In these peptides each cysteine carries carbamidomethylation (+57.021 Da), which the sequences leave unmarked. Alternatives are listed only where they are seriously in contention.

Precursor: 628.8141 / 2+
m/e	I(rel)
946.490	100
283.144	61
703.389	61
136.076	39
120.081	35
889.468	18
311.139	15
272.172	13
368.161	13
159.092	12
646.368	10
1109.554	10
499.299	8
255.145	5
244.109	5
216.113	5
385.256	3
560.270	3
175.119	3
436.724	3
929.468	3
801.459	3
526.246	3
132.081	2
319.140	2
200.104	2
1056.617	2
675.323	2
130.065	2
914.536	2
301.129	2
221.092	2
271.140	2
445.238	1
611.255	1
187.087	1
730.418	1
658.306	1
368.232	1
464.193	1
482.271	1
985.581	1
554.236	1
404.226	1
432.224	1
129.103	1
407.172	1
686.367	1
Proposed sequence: FYGWGFNLPR
Probability: 0.99
Molecular formula: C63H81N15O13
Monoisotopic mass: 1255.6138 Da
Matched intensity: 94%
Bond coverage: 9 of 9
Organism: Homo sapiens
Observed mass: 1255.614 Da
Fragment matches: 120.081 -> imm(F), 136.076 -> imm(Y), 159.092 -> imm(W), 175.119 -> y1+, 216.113 -> int(GW-CO), 221.092 -> int(YG), 244.109 -> int(GW), 255.145 -> y2-NH3+, 272.172 -> y2+, 283.144 -> a2+, 301.129 -> int(GWG), 311.139 -> b2+, 319.140 -> int(GFN), 368.161 -> b3+, 368.232 -> y3-NH3+, 385.256 -> y3+, 407.172 -> int(YGW), 432.224 -> int(GFNL), 436.724 -> y7-NH3++, 445.238 -> y7++, 464.193 -> int(YGWG), 482.271 -> y4-NH3+, 499.299 -> y4+, 526.246 -> a4+, 554.236 -> b4+, 646.368 -> y5+, 686.367 -> y6-NH3+, 703.389 -> y6+, 889.468 -> y7+, 929.468 -> y8-NH3+, 946.490 -> y8+, 1109.554 -> y9+

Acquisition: The sample comes from Homo sapiens. Spectra were acquired by HCD fragmentation.